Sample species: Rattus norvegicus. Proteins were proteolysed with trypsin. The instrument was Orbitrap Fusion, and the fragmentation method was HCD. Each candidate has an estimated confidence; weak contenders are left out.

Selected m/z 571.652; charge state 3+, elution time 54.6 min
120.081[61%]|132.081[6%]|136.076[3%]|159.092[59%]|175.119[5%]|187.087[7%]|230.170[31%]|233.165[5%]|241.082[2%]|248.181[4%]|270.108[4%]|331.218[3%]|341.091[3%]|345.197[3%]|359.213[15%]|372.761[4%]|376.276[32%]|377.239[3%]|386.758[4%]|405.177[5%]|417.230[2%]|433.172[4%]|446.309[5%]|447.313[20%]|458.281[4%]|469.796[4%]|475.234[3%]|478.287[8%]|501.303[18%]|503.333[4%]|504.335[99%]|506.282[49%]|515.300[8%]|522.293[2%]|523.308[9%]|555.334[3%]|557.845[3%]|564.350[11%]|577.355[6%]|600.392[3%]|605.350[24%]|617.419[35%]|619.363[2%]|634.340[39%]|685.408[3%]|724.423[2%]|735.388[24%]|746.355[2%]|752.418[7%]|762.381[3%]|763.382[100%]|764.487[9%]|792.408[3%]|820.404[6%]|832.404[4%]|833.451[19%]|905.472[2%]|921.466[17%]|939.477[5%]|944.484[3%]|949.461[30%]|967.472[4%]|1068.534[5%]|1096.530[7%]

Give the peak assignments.
y1 +K(tmt) 376.276, y2 +A 447.313, y3 +G 504.335, y4 +L 617.419, y5 +F 764.487, b1 +(tmt)-E 359.213, b2 +F 506.282, b3 +Q 634.340, b4 +E 763.382, b5 +W 949.461, b6 +F 1096.530, y4-NH3 600.392, b4-NH3 746.355, a1 331.218, a2 478.287, a4 735.388, a5 921.466, a6 1068.534, int. FQE 405.177, Imm-F 120.081, Imm-W 159.092, cleaved tag 230.170

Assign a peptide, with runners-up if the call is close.
(tmt)-EFQEWFLGAK(tmt) (prob. 99%)

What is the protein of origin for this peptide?
Spectrin repeat containing nuclear envelope protein 1 (Syne1, A0ABK0LEP2), residues 2405 to 2414.